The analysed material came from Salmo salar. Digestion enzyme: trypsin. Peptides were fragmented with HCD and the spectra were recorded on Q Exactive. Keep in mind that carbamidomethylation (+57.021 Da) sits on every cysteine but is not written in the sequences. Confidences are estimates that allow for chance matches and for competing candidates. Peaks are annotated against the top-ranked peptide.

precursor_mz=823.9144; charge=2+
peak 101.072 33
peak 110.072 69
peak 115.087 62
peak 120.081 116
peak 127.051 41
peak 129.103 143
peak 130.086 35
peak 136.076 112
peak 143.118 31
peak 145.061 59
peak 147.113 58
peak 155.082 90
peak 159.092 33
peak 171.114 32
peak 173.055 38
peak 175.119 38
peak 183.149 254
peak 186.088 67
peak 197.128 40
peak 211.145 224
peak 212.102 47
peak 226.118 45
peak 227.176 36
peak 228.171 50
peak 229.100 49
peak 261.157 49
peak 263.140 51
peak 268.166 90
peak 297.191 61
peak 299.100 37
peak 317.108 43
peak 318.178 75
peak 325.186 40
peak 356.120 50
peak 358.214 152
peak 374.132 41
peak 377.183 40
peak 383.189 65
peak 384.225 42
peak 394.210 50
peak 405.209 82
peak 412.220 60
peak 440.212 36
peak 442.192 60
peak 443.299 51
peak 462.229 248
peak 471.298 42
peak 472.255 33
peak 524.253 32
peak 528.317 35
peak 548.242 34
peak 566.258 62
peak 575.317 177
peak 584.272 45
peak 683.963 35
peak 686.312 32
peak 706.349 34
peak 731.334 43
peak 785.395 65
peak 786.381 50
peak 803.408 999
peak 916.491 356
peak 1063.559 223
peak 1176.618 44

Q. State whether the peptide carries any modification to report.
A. Nope.

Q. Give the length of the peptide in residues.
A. A total of 17 residues.

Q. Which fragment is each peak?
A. 803.408 y8 | 916.491 y9 | 183.149 int(PL-CO) | 462.229 y5 | 211.145 int(PL) | 1063.559 y10 | 575.317 y6 | 358.214 int(PLF) | 129.103 y1-H2O | 120.081 Imm-F | 155.082 int(GP) | 268.166 int(GPL) | 405.209 y4 | 318.178 y3 | 785.395 y8-H2O | 566.258 b7-H2O | 145.061 a2 | 147.113 y1 | 356.120 b5-H2O | 786.381 y8-NH3 | 261.157 y2 | 229.100 int(PM) | 212.102 int(GGP) | 584.272 b7 | 731.334 b8 | 317.108 b4 | 471.298 int(PLFL) | 374.132 b5 | 325.186 int(GGPL) | 173.055 b2 | 299.100 b4-H2O | 130.086 y1-NH3 | 706.349 y7 | 171.114 int(LG) | 143.118 int(LG-CO)

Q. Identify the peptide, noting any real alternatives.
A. GDSGGPLFLPMLGSGNK (confident, 99%)